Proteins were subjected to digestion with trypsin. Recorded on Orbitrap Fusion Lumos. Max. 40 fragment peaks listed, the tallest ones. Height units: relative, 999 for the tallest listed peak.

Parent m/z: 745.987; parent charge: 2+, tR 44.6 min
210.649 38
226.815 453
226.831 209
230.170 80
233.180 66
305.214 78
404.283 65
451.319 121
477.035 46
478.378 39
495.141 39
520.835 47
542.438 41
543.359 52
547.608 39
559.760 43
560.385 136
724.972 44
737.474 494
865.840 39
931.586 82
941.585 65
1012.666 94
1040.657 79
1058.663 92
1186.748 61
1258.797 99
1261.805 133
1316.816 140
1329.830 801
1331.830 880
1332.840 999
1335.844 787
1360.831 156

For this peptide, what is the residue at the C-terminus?
K = lysine.

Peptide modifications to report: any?
Yes. The peptide carries the following: a TMTpro tag on the N-terminus and a TMTpro tag on K8.

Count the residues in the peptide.
Its length is 8 residues.

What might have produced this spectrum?
[+304.2071]-VRPGVQVK[+304.2071]
P(correct): 90%

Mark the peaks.
305.214	cleaved tag
404.283	b1
451.319	y1
520.835	b7(2+)
543.359	b2-17
560.385	b2
737.474	prec-17(2+)
931.586	y6
941.585	b6
1012.666	a7
1040.657	b7